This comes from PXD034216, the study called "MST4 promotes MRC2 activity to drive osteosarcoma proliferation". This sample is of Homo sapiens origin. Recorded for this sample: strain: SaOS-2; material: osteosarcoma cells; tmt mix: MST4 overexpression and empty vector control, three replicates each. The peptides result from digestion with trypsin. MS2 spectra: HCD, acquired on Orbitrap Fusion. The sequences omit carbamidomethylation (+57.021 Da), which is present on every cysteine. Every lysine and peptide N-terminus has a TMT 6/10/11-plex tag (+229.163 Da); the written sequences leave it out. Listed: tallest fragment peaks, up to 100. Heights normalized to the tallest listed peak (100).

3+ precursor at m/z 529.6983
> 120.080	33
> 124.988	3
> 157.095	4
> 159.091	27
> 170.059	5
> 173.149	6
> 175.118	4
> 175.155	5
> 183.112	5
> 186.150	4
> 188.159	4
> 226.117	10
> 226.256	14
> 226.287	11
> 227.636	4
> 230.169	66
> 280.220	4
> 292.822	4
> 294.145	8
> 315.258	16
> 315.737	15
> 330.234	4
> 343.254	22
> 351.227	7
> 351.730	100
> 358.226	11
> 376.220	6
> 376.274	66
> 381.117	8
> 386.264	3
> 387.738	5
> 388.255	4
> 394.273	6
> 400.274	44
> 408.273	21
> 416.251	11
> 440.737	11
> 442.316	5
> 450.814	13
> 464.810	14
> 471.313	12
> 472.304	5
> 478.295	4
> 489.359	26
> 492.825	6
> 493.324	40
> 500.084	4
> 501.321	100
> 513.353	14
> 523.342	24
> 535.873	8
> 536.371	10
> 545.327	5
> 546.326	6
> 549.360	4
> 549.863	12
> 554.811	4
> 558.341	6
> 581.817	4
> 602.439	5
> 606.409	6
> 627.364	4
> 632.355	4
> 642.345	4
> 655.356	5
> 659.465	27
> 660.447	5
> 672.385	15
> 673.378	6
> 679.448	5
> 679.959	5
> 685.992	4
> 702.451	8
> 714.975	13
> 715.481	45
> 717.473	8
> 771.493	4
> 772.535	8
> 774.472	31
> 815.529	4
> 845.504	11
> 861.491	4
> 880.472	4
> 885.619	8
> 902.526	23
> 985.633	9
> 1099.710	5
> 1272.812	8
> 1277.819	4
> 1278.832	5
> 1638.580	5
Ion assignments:
m/z 376.27: y1
m/z 489.36: y2
m/z 602.44: y3
m/z 659.47: y4
m/z 330.23: y4 2+
m/z 772.54: y5
m/z 885.62: y6
m/z 702.45: b2
m/z 351.73: b2 2+
m/z 815.53: b3
m/z 408.27: b3 2+
m/z 464.81: b4 2+
m/z 985.63: b5
m/z 493.32: b5 2+
m/z 549.86: b6 2+
m/z 606.41: b7 2+
m/z 230.17: whole tag
Candidate: KDLLGIIK (confident)
Elemental formula: C66[13C]12H138N13[15N]3O17
Theoretical neutral mass: 1586.0739 Da
Error: -0.6 ppm
Matched intensity: 35%
Bond coverage: 6 of 7
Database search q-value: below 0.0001
Taxon: Homo sapiens
Measured neutral mass: 1586.073 Da